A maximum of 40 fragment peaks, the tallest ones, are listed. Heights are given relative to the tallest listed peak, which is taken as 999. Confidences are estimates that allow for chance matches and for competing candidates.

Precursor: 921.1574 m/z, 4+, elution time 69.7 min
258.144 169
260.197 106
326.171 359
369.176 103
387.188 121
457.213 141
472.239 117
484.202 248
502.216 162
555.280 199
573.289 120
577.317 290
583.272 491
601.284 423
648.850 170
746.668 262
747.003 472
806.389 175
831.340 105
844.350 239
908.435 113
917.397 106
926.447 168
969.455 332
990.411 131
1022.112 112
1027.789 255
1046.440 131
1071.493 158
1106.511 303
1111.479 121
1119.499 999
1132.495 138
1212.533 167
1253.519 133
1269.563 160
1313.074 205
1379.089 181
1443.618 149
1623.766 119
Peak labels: 260.197 y2 +LK | 577.317 y4 +MW | 806.389 y6 +ND | 969.455 y7 +Y | 1106.511 y8 +H | 1623.766 y12 | 1119.499 y17++ | 746.668 y17+++ | 1212.533 y19++ +GE | 1269.563 y20++ +N | 1313.074 y21++ +S | 1027.789 y25+++ | 258.144 b2 +EK | 387.188 b3 +E | 502.216 b4 +D | 601.284 b5 +V | 926.447 b8 +PVE | 369.176 b3-H2O | 484.202 b4-H2O | 583.272 b5-H2O | 908.435 b8-H2O | 573.289 a5 | 326.171 int(PVE) | 457.213 int(PVEM) | 472.239 int(KEDV) | 747.003 y17+++ iso1
Top hit: EKEDVPVEMSNGEPGC(+57.02)HYFEQLHYNDMWLK
Probability correct: 99%
Molecular formula: C162H233N41O52S3 | Calculated monoisotopic mass: 3680.6010 Da | Residues whose order the peaks leave open: E1-K2, P6-E8, G12-E13, P14-Y18, F19-L22, N25-D26, M27-W28, L29-K30

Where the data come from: The sample derives from Homo sapiens. Sample conditions: strain: U2OS; treatment: hydroxyurea; time: 24 h; extract: His10-SUMO-2 conjugate purification (denaturing). The proteins had been digested by trypsin. Ions fragmented via HCD.